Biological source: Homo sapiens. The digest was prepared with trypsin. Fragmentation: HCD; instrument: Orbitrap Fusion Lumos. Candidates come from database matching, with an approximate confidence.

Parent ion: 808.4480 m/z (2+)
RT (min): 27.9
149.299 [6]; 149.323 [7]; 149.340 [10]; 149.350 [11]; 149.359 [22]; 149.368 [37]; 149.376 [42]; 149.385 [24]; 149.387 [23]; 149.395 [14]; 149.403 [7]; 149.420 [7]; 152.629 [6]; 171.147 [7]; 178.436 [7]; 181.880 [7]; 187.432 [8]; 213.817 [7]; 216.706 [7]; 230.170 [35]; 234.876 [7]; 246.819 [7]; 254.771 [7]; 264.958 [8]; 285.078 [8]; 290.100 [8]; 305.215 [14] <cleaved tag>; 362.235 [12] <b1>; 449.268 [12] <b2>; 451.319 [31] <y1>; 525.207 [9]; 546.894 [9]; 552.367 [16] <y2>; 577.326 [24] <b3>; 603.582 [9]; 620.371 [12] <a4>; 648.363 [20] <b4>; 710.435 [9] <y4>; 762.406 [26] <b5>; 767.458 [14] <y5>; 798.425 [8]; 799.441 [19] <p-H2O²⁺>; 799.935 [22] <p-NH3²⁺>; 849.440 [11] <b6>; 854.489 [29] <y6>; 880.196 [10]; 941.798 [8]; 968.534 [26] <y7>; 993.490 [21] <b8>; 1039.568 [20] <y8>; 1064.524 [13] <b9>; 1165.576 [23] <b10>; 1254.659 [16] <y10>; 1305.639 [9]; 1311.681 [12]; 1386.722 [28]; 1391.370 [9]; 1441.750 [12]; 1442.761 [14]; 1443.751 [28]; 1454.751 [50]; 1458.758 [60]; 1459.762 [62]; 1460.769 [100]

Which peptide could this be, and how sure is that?
  [TMTpro]-GSQANSGSATK[TMTpro] | 0.99